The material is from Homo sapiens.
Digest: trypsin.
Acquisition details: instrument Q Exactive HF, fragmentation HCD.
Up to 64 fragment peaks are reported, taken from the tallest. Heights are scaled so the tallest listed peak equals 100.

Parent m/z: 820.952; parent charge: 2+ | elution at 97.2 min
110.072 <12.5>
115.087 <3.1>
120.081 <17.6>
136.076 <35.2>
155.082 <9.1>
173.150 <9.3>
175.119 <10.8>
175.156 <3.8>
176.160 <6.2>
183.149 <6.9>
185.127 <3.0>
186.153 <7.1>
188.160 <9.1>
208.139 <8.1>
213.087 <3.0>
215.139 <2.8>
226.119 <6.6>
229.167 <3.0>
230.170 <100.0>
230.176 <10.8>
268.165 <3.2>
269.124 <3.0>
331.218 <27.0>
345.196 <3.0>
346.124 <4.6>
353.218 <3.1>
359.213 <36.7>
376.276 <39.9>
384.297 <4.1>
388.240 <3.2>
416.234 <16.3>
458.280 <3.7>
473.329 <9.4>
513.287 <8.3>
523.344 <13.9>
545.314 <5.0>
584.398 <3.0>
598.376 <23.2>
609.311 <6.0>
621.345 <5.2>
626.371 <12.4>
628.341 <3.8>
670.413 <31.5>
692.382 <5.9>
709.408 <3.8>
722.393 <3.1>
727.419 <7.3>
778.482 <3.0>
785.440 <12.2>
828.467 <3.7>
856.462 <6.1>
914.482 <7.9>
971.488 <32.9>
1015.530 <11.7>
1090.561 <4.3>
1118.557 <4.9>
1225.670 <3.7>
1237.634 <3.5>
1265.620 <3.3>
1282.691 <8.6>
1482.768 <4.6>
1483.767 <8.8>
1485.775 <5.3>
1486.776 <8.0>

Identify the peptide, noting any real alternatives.
[+229.1629]-EGPITEDFFK[+229.1629] 99%

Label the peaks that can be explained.
120.08 = immonium F | 155.08 = int GP | 215.14 = int IT | 230.17 = intact tag | 268.17 = int GPI | 331.22 = a1 | 346.12 = int TED | 359.21 = b1 | 376.28 = y1 | 388.24 = a2 | 416.23 = b2 | 513.29 = b3 | 523.34 = y2 | 598.38 = a4 | 626.37 = b4 | 670.41 = y3 | 709.41 = b5-H2O | 727.42 = b5 | 785.44 = y4 | 828.47 = a6 | 856.46 = b6 | 914.48 = y5 | 971.49 = b7 | 1015.53 = y6 | 1090.56 = a8 | 1118.56 = b8 | 1225.67 = y8 | 1237.63 = a9 | 1265.62 = b9 | 1282.69 = y9

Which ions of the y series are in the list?
y1, y2, y3, y4, y5, y6, y8 and y9.

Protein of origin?
Conserved oligomeric Golgi complex subunit 6 (COG6, Q9Y2V7), residues 175 to 184.